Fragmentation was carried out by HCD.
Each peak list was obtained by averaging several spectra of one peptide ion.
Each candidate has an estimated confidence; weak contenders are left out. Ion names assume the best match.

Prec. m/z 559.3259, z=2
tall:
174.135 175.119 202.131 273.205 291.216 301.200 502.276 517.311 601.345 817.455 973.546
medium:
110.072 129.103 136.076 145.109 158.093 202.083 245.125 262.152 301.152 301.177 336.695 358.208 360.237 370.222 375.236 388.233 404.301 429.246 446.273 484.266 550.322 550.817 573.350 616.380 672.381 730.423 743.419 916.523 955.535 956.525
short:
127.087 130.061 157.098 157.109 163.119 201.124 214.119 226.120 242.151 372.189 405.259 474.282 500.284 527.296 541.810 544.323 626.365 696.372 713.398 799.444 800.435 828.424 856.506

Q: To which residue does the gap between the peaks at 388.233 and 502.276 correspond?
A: That is a gap of 114.043, so it matches asparagine (N) (residue mass 114.043).

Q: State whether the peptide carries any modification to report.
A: Affirmative: an iTRAQ 4-plex tag on the N-terminus.

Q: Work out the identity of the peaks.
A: 145.109 is whole tag; 157.109 is y1-H2O; 158.093 is y1-NH3; 174.135 is a1; 175.119 is y1; 201.124 is LS internal; 202.083 is SN internal; 202.131 is b1; 214.119 is NV internal; 242.151 is VAA internal; 245.125 is y2-NH3; 262.152 is y2; 273.205 is a2; 301.152 is VSN internal; 301.200 is b2; 358.208 is y3-NH3; 360.237 is a3; 370.222 is b3-H2O; 372.189 is SNVA internal; 375.236 is y3; 388.233 is b3; 429.246 is y4-NH3; 446.273 is y4; 474.282 is a4; 484.266 is b4-H2O; 500.284 is y5-NH3; 502.276 is b4; 517.311 is y5; 550.322 is precursor-H2O++; 550.817 is precursor-NH3++; 573.350 is a5; 601.345 is b5; 616.380 is y6; 672.381 is b6; 713.398 is y7-NH3; 730.423 is y7; 743.419 is b7; 799.444 is y8-H2O; 800.435 is y8-NH3; 817.455 is y8; 856.506 is b8; 916.523 is y9

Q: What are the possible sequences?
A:
1) (+144.10)-GVSNVAALSR (99%)

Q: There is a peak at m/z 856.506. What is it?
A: The m/z 856.506 peak is b8, meaning the first 8 residues (GVSNVAAL), charge 1+.

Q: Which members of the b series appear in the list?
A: b1, b2, b3, b4, b5, b6, b7 and b8.

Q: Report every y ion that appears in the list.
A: y1, y2, y3, y4, y5, y6, y7, y8 and y9.